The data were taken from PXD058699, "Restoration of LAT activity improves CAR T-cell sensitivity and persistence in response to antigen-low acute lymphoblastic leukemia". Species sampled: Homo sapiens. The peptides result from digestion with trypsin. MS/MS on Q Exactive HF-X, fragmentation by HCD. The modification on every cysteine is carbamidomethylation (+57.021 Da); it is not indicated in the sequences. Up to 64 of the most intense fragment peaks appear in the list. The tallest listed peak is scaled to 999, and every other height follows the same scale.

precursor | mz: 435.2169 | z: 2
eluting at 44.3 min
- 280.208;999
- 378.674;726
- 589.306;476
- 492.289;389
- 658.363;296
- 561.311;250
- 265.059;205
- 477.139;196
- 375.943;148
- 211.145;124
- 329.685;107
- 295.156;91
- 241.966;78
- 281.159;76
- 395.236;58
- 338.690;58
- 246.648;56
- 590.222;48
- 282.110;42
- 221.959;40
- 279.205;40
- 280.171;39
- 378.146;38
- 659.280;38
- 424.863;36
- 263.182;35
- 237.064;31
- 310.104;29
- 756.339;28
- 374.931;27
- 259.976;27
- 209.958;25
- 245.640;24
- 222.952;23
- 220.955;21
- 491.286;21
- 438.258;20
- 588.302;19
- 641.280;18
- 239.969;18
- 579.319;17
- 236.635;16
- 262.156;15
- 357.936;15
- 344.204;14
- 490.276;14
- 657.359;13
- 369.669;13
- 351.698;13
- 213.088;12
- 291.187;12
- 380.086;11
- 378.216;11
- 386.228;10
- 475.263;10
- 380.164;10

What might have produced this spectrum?
LPS[+79.9663]PDVR[+6.0201]
Chance of being right: 0.99

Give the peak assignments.
b2: 211.15
internal PD: 213.09
internal PS[+79.9663]-CO: 237.06
y4(2+): 246.65
y2-NH3: 263.18
internal PS[+79.9663]: 265.06
y2: 280.21
y5-H3PO4(2+): 281.16
y6-H3PO4(2+): 329.69
y6-H2O(2+): 369.67
b3: 378.15
y6(2+): 378.67
internal S[+79.9663]PD: 380.09
precursor-H3PO4(2+): 386.23
y3: 395.24
y4-NH3: 475.26
internal PS[+79.9663]PD: 477.14
y4: 492.29
y5-H3PO4: 561.31
b5: 590.22
y5-H2O: 641.28
y6-H3PO4: 658.36
y5: 659.28
y6: 756.34